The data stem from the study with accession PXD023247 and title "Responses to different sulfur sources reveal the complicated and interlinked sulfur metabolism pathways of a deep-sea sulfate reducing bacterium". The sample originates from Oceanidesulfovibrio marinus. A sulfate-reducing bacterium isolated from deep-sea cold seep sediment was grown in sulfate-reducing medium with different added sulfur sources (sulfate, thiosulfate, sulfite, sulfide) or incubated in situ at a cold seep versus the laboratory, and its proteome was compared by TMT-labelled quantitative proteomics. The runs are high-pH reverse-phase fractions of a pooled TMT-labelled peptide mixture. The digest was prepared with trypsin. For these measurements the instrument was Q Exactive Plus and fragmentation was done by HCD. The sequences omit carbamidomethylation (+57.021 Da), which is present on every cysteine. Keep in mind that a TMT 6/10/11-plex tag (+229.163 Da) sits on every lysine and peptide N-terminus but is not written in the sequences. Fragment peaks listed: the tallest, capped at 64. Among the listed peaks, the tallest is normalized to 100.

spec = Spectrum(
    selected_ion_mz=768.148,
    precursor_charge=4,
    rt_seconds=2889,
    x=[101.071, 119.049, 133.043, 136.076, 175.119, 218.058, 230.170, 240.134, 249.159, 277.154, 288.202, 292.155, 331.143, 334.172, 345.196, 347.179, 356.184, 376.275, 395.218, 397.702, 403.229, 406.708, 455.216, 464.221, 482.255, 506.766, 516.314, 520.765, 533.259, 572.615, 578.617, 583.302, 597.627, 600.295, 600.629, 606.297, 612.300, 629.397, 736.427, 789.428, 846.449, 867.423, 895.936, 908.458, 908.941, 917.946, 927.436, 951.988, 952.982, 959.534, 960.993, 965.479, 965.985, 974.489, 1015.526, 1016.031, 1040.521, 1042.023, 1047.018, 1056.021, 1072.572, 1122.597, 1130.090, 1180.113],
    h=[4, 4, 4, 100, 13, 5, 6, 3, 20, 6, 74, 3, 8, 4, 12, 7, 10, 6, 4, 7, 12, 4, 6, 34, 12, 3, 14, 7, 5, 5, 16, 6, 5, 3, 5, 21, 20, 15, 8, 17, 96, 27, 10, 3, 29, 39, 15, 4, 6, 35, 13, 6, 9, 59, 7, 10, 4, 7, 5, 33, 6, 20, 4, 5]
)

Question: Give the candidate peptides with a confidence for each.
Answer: DHTQTDIPRPNNDTLYIGCLLDLR
How sure: confident, 99%

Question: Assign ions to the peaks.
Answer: y1 +R 175.12 | y2 +L 288.20 | y3 +D 403.23 | y4 +L 516.31 | y5 +L 629.40 | y6 +C 789.43 | y6²⁺ 395.22 | y7 +G 846.45 | y8 +I 959.53 | y9 +Y 1122.60 | y17²⁺ 1015.53 | y20²⁺ +TDI 1180.11 | b1 +D 345.20 | b2 +H 482.26 | b3 +T 583.30 | b3²⁺ 292.16 | b4²⁺ +Q 356.18 | b5²⁺ +T 406.71 | b6 +D 927.44 | b6²⁺ 464.22 | b7 +I 1040.52 | b7²⁺ 520.77 | b13²⁺ 867.42 | b13³⁺ 578.62 | b14²⁺ +T 917.95 | b14³⁺ 612.30 | b15²⁺ +L 974.49 | b16²⁺ +Y 1056.02 | b4-H2O²⁺ 347.18 | b5-H2O²⁺ 397.70 | b6-H2O²⁺ 455.22 | b14-H2O²⁺ 908.94 | b15-H2O²⁺ 965.48 | b16-H2O²⁺ 1047.02 | internal GC 218.06 | internal LY-CO 249.16 | internal LY 277.15 | internal IGC 331.14 | imm Q 101.07 | imm C(cam) 133.04 | imm Y 136.08 | intact tag 230.17 | b15-H2O²⁺ iso1 965.99 | y17²⁺ iso1 1016.03

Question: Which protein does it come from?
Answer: DUF1214 domain-containing protein (E8L03_07225, A0ABX6NKZ0), residues 26 to 49 (shared; other genes: 1).

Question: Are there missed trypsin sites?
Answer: No.